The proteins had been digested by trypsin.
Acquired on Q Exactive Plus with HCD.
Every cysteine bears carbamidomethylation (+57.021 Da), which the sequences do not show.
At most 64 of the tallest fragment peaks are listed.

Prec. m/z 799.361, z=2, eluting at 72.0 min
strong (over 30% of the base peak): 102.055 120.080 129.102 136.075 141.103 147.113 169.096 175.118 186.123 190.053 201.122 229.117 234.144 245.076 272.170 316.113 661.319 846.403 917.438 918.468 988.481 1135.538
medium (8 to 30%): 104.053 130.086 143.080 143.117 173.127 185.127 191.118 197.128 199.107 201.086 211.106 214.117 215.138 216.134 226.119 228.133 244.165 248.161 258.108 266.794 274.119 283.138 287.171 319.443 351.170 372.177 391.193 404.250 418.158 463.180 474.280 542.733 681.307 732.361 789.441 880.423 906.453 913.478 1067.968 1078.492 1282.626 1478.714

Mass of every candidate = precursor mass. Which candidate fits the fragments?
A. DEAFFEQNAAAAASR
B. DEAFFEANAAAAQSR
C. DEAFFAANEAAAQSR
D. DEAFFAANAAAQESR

D, peptide DEAFFAANAAAQESR.

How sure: 0.90
Peaks accounted for:
imm. E: 102.055
imm. F: 120.080
y1: 175.118
internal AAA: 214.117
b2: 245.076
b3: 316.113
y3: 391.193
b4: 463.180
y6: 661.319
y7: 732.361
y8: 846.403
y9: 917.438
y10: 988.481
y11: 1135.538
y12: 1282.626